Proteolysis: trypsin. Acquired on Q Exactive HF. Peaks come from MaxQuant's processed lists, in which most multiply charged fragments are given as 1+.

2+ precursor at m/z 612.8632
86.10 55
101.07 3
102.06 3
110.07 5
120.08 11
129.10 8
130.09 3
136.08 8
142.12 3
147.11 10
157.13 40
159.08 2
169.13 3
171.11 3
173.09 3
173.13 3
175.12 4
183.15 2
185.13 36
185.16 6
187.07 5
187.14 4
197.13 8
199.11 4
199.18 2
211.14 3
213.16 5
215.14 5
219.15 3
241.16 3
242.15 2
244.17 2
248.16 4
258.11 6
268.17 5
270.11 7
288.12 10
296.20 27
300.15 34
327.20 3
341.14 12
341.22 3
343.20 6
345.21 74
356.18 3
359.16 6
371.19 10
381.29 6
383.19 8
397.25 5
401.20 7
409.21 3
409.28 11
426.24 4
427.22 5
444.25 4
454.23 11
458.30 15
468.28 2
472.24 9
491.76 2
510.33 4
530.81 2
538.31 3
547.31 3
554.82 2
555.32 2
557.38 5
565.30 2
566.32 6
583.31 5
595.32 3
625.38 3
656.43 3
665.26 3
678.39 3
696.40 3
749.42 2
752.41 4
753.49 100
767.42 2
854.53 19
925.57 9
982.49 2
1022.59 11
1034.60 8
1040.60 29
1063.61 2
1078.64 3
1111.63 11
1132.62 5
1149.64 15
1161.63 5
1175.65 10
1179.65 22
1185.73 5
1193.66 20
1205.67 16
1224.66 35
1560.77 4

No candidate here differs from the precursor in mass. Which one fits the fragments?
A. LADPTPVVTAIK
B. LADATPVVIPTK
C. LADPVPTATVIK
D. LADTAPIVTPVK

Option B.

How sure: very strong
Annotated peaks:
147.11 → y1
248.16 → y2
345.21 → y3
458.30 → y4
656.43 → y6
753.49 → y7
854.53 → y8
925.57 → y9
1040.60 → y10
1111.63 → y11
185.13 → b2
300.15 → b3
371.19 → b4
472.24 → b5
767.42 → b8
129.10 → y1-H2O
130.09 → y1-NH3
327.20 → y3-H2O
1022.59 → y10-H2O
547.31 → y11-H2O++
454.23 → b5-H2O
749.42 → b8-H2O
157.13 → a2
343.20 → a4
444.25 → a5
159.08 → int AD-CO
169.13 → int PV-CO
171.11 → int TP-CO
173.09 → int AT
183.15 → int IP-CO
185.16 → int VI-CO
187.07 → int AD
197.13 → int PV
199.11 → int TP
211.14 → int IP
213.16 → int VI
258.11 → int ADA
270.11 → int DAT-H2O
288.12 → int DAT
296.20 → int PVV
359.16 → int ADAT
397.25 → int TPVV
409.28 → int PVVI
86.10 → immonium L/I